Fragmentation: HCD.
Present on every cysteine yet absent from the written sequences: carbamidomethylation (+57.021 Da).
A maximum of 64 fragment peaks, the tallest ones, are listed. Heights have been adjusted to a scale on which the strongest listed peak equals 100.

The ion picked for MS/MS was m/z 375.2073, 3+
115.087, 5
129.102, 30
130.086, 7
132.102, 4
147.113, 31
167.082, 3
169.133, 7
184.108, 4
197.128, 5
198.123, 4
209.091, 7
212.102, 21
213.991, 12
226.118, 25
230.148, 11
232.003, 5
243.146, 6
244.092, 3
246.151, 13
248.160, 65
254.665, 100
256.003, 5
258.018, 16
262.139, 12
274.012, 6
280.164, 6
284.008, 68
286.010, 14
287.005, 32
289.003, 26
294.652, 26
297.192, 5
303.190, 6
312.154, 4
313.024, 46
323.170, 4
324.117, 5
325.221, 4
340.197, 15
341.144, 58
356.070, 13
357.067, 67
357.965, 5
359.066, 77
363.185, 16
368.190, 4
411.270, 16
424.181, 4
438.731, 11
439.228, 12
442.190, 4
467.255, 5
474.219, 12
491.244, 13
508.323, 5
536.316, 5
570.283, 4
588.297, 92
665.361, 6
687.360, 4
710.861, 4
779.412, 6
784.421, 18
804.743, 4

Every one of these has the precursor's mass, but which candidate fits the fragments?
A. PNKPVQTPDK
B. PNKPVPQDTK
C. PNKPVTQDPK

B - PNKPVPQDTK.

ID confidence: 99%
Identified fragments: 147.11 (y1), 248.16 (y2), 363.19 (y3), 491.24 (y4), 588.30 (y5), 294.65 (y5^2+), 687.36 (y6), 784.42 (y7), 212.10 (b2), 340.20 (b3), 536.32 (b5), 438.73 (b8^2+), 129.10 (y1-H2O), 130.09 (y1-NH3), 230.15 (y2-H2O), 474.22 (y4-NH3), 570.28 (y5-H2O), 323.17 (b3-NH3), 184.11 (a2), 508.32 (a5), 325.22 (int. KPV), 341.14 (int. PQD), 442.19 (int. PQDT), 439.23 (b8^2+ iso1)